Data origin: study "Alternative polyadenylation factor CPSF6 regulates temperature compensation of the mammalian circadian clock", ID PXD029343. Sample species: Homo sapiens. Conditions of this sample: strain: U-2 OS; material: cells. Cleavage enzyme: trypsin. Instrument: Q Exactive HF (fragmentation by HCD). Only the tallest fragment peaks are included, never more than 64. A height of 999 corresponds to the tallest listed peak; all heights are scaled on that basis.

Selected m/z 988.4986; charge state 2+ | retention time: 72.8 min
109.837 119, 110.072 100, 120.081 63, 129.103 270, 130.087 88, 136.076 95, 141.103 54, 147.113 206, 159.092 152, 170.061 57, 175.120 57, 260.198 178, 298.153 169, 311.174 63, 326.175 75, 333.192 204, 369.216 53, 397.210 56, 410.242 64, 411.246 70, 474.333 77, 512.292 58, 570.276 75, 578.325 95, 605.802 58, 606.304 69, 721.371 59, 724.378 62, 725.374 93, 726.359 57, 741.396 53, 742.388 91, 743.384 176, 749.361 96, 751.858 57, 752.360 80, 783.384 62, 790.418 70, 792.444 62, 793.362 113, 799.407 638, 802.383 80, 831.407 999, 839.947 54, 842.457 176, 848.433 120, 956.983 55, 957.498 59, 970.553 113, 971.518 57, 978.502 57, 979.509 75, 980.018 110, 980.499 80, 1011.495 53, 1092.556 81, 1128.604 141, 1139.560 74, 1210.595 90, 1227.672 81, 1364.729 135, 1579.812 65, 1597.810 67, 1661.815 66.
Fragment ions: {"y14^2": 831.407, "y14-CH4SO^2": 799.407, "y1-H2O": 129.103, "y1": 147.113, "y2": 333.192, "b2-NH3": 298.153, "immonium W": 159.092, "immonium Y": 136.076, "y1-NH3": 130.087, "y9": 1092.556, "y14-CH4SO": 1597.810, "y14": 1661.815, "y8": 978.502}
Best match: WKPPM[Oxidation]IDNPSYQGIWK
Certainty: probable, 85%
Formula: C93H134N22O24S
Precursor mass error: +8.3 ppm
Share of listed intensity explained: 42%
Bonds covered: 5 of 15
Measured neutral mass: 1974.983 Da
Stretches of unproven order: W1-K2, P3-D7, P9-I14